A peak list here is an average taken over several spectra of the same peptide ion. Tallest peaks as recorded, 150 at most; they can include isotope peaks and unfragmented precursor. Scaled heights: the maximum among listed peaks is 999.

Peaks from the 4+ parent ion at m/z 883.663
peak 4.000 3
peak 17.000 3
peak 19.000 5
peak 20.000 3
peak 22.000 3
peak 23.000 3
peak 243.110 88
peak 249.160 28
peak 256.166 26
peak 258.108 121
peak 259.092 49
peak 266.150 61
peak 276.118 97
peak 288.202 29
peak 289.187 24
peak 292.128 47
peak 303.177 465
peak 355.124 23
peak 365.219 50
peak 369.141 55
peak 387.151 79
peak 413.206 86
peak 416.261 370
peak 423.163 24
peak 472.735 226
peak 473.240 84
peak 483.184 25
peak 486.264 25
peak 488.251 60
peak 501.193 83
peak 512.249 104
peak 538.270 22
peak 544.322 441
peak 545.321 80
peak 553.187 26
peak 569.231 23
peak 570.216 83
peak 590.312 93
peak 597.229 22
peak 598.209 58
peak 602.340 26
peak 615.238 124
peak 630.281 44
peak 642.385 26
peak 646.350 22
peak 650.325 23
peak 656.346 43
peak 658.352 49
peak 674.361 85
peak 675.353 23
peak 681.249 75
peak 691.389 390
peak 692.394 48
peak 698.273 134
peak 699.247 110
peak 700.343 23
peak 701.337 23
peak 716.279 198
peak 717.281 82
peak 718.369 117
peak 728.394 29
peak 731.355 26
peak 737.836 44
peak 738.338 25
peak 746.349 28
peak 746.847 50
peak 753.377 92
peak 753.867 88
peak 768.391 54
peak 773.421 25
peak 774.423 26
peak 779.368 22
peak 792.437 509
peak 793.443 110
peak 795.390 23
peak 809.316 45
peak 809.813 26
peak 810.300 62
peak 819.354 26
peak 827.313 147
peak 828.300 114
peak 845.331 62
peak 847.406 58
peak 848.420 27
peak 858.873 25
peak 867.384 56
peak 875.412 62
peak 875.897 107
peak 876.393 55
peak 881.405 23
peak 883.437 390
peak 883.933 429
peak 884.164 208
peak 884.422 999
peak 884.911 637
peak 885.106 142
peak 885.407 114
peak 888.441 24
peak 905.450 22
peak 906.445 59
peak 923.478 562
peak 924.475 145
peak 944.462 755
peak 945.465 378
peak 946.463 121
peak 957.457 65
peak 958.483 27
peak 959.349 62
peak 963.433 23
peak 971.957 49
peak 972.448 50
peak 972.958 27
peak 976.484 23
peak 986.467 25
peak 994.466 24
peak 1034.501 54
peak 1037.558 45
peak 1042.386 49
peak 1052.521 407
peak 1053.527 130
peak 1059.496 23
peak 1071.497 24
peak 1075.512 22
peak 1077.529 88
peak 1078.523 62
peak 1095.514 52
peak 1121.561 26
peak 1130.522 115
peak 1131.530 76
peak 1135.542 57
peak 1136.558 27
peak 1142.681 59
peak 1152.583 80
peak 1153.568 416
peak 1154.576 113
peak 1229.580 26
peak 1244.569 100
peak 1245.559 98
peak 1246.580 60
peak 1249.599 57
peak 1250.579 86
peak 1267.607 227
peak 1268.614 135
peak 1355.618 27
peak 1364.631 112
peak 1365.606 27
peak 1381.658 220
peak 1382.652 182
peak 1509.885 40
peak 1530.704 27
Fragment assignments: 288.202 y2 | 590.312 y5 | 718.369 y6 | 847.406 y7 | 944.462 y8 | 472.735 y8++ | 1130.522 y10 | 1244.569 y11 | 1530.704 y14 | 971.957 y18++ | 292.128 b3 | 488.251 b5 | 674.361 b7 | 848.420 b9 | 905.450 b10 | 976.484 b11 | 1077.529 b12 | 701.337 y6-NH3 | 1355.618 y12-NH3 | 963.433 y18-NH3++ | 656.346 b7-H2O | 958.483 b11-H2O | 1059.496 b12-H2O | 646.350 a7 | 473.240 y8++ iso1 | 675.353 b7 iso1 | 945.465 y8 iso1 | 946.463 y8 iso2 | 972.448 y18++ iso1 | 972.958 y18++ iso2 | 1078.523 b12 iso1 | 1131.530 y10 iso1 | 1245.559 y11 iso1 | 1246.580 y11 iso2
Sequence: AGYPVSVSSGATPAASN[Deamidated]APSVESAQNGEPEQGNMLR
Confidence in the match: very likely, 90%
Modified residues: deamidation on N17
Elemental formula: C146H231N43O57S
Monoisotopic mass: 3530.6220 Da
Intensity explained: 20%
Stretches of unproven order: A1-Y3, P4-V5, S6-V7, P13-A18, P19-E22, S23-Q25, G27-E28, G32-M34, L35-R36

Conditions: The origin of the sample is Escherichia coli. Fragmentation technique: HCD.